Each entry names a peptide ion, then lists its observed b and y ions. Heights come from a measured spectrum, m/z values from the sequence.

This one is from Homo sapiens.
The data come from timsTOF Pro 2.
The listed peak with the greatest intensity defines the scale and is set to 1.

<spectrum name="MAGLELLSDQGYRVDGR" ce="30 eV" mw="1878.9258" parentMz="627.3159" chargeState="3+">
<mzs>1278.60 839.43 576.77 689.86 754.38 615.32 874.95 1507.75 633.32</mzs>
<intensities>1.00 0.73 0.69 0.62 0.58 0.37 0.36 0.36 0.13</intensities>
<annotation>"b12" "y15++" "y10++" "y12++" "y13++" "b6" "y16++" "y13" "y11++"</annotation>
</spectrum>

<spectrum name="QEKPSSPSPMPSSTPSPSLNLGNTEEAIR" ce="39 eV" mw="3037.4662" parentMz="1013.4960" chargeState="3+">
<mzs>1075.53 1597.82 488.28 889.44 627.30 1340.62 1116.56 1018.98 799.41 718.37 985.49 1191.58 657.32 707.37 841.41 1698.87 558.79 570.29 1327.14</mzs>
<intensities>1.00 0.96 0.89 0.83 0.81 0.79 0.64 0.53 0.51 0.49 0.49 0.49 0.28 0.28 0.26 0.23 0.21 0.21 0.21</intensities>
<annotation>"b21++" "y15" "y4" "y8" "b12++" "b13" "y10" "b20++" "y15++" "y6" "y19++" "y23++" "b6" "y13++" "b8" "y16" "y10++" "b5" "y26++"</annotation>
</spectrum>

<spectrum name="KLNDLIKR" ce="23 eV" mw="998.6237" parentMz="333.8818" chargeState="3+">
<mzs>303.21 529.38 416.30 644.41 758.45 471.26 178.62</mzs>
<intensities>1.00 0.92 0.46 0.35 0.33 0.17 0.16</intensities>
<annotation>"y2" "y4" "y3" "y5" "y6" "b4" "b3++"</annotation>
</spectrum>

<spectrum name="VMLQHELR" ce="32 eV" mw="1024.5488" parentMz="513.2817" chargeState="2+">
<mzs>795.45 682.36 554.30 417.25 288.20 344.20 472.26 231.12 926.49</mzs>
<intensities>1.00 0.69 0.53 0.31 0.29 0.21 0.21 0.18 0.09</intensities>
<annotation>"y6" "y5" "y4" "y3" "y2" "b3" "b4" "b2" "y7"</annotation>
</spectrum>

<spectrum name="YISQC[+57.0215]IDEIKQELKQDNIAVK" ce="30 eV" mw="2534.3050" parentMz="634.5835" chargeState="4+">
<mzs>787.43 277.15 659.37 492.25 643.36 579.33 1028.61 458.27 885.98 1022.54 763.95 707.41 880.39 828.47 915.53 317.22 1157.65 1130.09 1285.71</mzs>
<intensities>1.00 0.90 0.84 0.82 0.75 0.71 0.56 0.51 0.51 0.47 0.44 0.33 0.32 0.29 0.18 0.16 0.15 0.14 0.14</intensities>
<annotation>"y7" "b2" "y6" "b4" "y11++" "y10++" "y9" "y8++" "y15++" "y17++" "y13++" "y12++" "b7" "y14++" "y8" "y3" "y10" "y19++" "y11"</annotation>
</spectrum>